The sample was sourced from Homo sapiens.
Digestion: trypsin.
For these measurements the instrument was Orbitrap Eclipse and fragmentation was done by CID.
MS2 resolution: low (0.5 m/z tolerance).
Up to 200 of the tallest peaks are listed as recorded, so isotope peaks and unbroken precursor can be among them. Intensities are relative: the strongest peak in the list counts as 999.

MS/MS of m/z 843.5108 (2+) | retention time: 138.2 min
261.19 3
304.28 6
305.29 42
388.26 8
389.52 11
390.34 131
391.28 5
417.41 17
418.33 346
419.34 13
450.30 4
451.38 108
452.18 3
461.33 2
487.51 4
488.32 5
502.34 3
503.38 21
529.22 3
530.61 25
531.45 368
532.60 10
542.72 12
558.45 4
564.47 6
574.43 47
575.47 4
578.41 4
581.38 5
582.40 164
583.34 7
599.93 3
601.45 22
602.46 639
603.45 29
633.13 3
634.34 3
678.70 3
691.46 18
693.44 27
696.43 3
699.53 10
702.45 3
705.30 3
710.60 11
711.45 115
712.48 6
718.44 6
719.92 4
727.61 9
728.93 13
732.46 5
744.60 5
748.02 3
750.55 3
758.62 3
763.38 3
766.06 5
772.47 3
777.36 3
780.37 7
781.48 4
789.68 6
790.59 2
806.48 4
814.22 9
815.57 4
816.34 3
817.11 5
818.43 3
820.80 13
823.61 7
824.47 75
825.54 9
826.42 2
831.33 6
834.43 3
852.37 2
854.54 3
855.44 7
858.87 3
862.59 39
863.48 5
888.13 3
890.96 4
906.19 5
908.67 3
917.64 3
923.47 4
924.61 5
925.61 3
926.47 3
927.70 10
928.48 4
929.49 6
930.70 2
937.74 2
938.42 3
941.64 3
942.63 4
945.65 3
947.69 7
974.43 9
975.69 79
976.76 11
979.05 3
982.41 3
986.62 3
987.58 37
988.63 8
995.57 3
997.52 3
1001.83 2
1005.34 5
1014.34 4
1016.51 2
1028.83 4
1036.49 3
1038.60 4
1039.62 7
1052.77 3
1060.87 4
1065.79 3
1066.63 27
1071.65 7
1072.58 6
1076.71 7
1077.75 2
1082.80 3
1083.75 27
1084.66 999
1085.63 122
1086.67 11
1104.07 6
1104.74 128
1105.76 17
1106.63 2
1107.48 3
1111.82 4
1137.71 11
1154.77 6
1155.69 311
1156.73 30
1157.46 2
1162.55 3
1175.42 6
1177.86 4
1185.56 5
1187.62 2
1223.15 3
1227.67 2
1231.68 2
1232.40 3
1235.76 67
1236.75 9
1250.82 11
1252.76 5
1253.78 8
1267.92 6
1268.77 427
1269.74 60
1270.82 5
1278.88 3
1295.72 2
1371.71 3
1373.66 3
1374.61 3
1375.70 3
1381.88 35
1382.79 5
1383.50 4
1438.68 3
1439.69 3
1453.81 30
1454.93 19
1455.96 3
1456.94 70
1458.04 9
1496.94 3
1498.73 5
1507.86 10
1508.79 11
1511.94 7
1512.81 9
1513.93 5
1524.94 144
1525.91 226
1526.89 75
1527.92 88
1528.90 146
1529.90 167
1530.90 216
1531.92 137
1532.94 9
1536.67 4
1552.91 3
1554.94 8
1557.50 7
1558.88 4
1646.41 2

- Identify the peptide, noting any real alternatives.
  [TMTpro]-ILAPYLEMK[TMTpro]
Probability correct: 99%
Alternative assignments: none

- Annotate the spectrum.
  a1 = 390.34 | b1 = 418.33 | b1+i = 419.34 | y1 = 451.38 | a2 = 503.38 | b2 = 531.45 | b2+i = 532.60 | a3 = 574.43 | y2 = 582.40 | y2+i = 583.34 | b3 = 602.46 | b3+i = 603.45 | y3-H2O = 693.44 | y3 = 711.45 | y3+i = 712.48 | y4 = 824.47 | y4+i = 825.54 | b5 = 862.59 | b5+i = 863.48 | b6 = 975.69 | b6+i = 976.76 | y5 = 987.58 | y5+i = 988.63 | y6-H2O = 1066.63 | y6 = 1084.66 | y6+i = 1085.63 | b7 = 1104.74 | b7+i = 1105.76 | y7 = 1155.69 | y7+i = 1156.73 | b8 = 1235.76 | b8+i = 1236.75 | y8 = 1268.77 | y8+i = 1269.74

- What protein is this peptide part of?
  THO complex subunit 1 (THOC1, Q96FV9), residues 587 to 595.

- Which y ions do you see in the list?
  y1, y2, y3, y4, y5, y6, y7 and y8.